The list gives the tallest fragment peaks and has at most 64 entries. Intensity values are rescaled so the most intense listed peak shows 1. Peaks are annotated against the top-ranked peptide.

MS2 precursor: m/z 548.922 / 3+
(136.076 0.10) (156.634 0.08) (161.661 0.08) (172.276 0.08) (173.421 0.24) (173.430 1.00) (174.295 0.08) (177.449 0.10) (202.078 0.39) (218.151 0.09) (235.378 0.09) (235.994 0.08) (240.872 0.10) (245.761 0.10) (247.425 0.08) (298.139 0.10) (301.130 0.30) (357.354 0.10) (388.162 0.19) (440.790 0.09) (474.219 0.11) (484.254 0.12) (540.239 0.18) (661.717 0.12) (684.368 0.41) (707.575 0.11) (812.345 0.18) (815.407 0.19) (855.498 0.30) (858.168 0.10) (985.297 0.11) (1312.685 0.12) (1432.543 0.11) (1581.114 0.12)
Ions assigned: [(136.076, "imm(Y)"), (218.151, "y2"), (301.130, "b2"), (388.162, "b3"), (484.254, "y4"), (684.368, "y6"), (812.345, "b7-H2O"), (815.407, "y7")]
Sequences that fit:
  YHSPVDMMSLEHAK: 90%
Modified residues: none | Chemical formula: C71H109N19O22S2 | Theoretical neutral mass: 1643.7436 Da | Matched intensity: 27% | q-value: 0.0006 | Protein: Nebulin isoform X1 (LOC100194727, A0ABM3DPL0) | Observed mass: 1643.744 Da | Residues the ladder does not order: Y1-H2, P4-M7, S9-L10, E11-H12, A13-K14

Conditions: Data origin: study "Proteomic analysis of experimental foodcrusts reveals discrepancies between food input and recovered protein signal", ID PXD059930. The proteins were cleaved with trypsin. Spectra were acquired by HCD fragmentation; the instrument was Orbitrap Fusion.